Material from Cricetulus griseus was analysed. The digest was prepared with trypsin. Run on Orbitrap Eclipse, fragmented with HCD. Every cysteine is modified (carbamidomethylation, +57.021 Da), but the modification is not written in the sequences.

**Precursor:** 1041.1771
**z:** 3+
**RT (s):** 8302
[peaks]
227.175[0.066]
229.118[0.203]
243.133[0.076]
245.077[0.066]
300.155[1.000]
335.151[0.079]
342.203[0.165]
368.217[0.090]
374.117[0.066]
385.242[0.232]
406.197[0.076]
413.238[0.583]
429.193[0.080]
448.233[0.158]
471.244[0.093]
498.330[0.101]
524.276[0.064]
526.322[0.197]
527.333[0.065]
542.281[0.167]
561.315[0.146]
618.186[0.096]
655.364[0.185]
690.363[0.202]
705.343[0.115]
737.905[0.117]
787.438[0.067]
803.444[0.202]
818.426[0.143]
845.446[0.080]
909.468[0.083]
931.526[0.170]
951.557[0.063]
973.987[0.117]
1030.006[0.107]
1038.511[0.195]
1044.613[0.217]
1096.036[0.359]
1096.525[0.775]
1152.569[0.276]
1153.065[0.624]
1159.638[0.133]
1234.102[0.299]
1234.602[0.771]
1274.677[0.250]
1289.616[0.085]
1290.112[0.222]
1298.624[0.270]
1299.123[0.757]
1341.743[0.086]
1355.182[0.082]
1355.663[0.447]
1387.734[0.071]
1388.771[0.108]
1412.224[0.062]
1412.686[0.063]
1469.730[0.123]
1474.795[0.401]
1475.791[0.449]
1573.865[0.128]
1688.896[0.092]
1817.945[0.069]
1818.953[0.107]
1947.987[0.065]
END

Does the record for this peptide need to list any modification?
Nope.

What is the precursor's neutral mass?
3120.509 Da, the result of (m/z minus 1.00728) times 3.

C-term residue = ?
Arginine, R.

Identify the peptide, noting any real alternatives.
ALDLLEYIDEEEDVSIDDLKLEILCR
Reliability: 90%

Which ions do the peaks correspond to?
227.175 -> int LL, 229.118 -> int LD, 243.133 -> int LE, 245.077 -> int DE, 300.155 -> b3, 335.151 -> y2, 342.203 -> int LDL, 374.117 -> int DEE, 385.242 -> a4, 406.197 -> int LEY, 413.238 -> b4, 448.233 -> y3, 471.244 -> int DLLE, 498.330 -> a5, 526.322 -> b5, 561.315 -> y4, 655.364 -> b6, 690.363 -> y5, 737.905 -> y12 2+, 787.438 -> y13 2+, 803.444 -> y6, 818.426 -> b7, 909.468 -> y15 2+, 931.526 -> b8, 973.987 -> y16 2+, 1030.006 -> y17-NH3 2+, 1038.511 -> y17 2+, 1044.613 -> y8, 1096.036 -> y18 2+, 1152.569 -> y19 2+, 1153.065 -> y19 2+ M+1, 1159.638 -> y9, 1234.102 -> y20 2+, 1234.602 -> y20 2+ M+1, 1274.677 -> y10, 1289.616 -> y21-H2O 2+, 1290.112 -> y21-NH3 2+, 1298.624 -> y21 2+, 1299.123 -> y21 2+ M+1, 1355.182 -> y22 2+, 1474.795 -> y12, 1475.791 -> y12 M+1, 1573.865 -> y13, 1688.896 -> y14, 1817.945 -> y15, 1818.953 -> y15 M+1